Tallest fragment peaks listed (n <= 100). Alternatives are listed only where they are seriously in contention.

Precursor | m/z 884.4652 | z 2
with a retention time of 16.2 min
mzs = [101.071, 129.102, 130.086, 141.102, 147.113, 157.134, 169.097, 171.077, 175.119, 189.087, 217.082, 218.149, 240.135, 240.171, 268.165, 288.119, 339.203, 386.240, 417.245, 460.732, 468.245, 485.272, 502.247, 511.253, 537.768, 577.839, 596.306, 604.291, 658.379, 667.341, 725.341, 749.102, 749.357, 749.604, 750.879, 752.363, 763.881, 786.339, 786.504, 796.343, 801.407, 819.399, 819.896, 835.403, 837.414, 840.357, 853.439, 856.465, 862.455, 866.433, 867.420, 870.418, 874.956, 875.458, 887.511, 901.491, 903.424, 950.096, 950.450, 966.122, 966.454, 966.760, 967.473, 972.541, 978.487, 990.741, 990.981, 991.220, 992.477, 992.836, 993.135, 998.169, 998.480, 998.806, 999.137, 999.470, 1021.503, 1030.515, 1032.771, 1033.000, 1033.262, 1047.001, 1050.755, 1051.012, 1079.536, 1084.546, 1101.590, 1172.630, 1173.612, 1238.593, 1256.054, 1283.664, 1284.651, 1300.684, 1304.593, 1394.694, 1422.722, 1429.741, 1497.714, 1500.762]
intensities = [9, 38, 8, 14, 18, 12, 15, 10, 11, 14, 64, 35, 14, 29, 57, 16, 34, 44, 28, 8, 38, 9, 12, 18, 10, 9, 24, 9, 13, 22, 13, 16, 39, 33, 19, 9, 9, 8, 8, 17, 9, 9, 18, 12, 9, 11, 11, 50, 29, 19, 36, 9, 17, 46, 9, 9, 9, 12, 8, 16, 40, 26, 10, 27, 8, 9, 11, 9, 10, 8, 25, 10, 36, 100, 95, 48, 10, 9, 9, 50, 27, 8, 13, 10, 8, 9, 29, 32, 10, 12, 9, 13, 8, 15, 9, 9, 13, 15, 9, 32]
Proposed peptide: [+26.0157]-LQAEQAEADKQIAQAK
Assignment confidence: 0.90
Modifications: an acetaldehyde adduct on the N-terminus | Calculated mass: 1766.9163 Da | Error: -0.2 ppm | Intensity explained: 31% | Backbone bonds with an ion: 12 of 15 | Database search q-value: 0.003 | From protein: Flotillin-like protein FloA (floA, B2UQ16) | Location: 256-271 | Protein's organism: Akkermansia muciniphila | Measured neutral mass: 1766.916 Da
Peaks accounted for: immonium Q (101.071) | y1-H2O (129.102) | y1-NH3 (130.086) | y1 (147.113) | y2 (218.149) | a2 (240.171) | b2 (268.165) | b3 (339.203) | y4 (417.245) | b4 (468.245) | int DKQI (485.272) | b5 (596.306) | b6 (667.341) | y14++ (750.879) | b8 (867.420) | precursor-H2O++ (875.458) | y9 (972.541) | y10 (1101.590) | y11 (1172.630) | b11 (1238.593) | y12-NH3 (1283.664) | y12 (1300.684) | b13 (1422.722) | y14 (1500.762)

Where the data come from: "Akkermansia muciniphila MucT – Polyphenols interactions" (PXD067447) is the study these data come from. Species of origin: Akkermansia muciniphila ATCC BAA-835. Sample details: strain: MucT (ATCC BAA-835); material: cells; medium: basal medium; treatment: vehicle control; time: 21 h. Proteins were cut into peptides with trypsin. Note that the data were acquired on Orbitrap Exploris 480 with HCD fragmentation.